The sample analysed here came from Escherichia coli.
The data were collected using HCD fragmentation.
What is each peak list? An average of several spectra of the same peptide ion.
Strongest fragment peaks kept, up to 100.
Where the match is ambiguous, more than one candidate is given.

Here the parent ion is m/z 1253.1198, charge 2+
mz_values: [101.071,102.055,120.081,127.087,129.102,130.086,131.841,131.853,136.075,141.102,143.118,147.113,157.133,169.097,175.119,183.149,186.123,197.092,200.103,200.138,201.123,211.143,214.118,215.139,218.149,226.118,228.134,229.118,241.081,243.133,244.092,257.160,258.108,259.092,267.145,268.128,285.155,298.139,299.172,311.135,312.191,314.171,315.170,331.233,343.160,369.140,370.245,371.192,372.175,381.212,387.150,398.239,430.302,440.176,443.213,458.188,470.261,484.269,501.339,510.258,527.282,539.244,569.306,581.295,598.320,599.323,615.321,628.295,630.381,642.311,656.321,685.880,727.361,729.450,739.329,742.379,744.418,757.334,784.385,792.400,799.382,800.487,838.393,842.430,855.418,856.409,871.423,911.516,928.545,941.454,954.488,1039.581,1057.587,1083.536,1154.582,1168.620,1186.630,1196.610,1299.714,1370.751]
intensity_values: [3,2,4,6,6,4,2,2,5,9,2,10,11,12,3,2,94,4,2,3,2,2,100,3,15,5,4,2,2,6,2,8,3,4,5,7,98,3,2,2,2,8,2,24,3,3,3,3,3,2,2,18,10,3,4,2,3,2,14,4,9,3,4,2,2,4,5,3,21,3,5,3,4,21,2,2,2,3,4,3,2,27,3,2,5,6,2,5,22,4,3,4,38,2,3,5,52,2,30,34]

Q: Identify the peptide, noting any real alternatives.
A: ELM[+15.9949]DNM[+15.9949]RNVALEEQAVEAVLAK (99%)

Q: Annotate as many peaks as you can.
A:
imm Q 101.071
a1 102.055
y1-H2O 129.102
y1-NH3 130.086
y1 147.113
y2-H2O 200.138
y2-NH3 201.123
a2 215.139
y2 218.149
b2 243.133
NVA internal 285.155
QAV internal 299.172
ALE internal 314.171
ALE internal iso1 315.170
y3 331.233
EEQ-H2O internal 369.140
AVEA internal 371.192
LEE internal 372.175
EEQ internal 387.150
NVAL internal 398.239
y4 430.302
ALEE internal 443.213
EEQA internal 458.188
y5 501.339
y6 630.381
y13 2+ 685.880
y7 729.450
y8 800.487
y9-NH3 911.516
y9 928.545
y10-H2O 1039.581
y10 1057.587
y11-H2O 1168.620
y11 1186.630
y12 1299.714
y13 1370.751

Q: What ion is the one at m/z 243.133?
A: For m/z 243.133, the assignment is b2: the first 2 residues (EL), charge 1+.

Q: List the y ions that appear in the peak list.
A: y1, y2, y3, y4, y5, y6, y7, y8, y9, y10, y11, y12 and y13.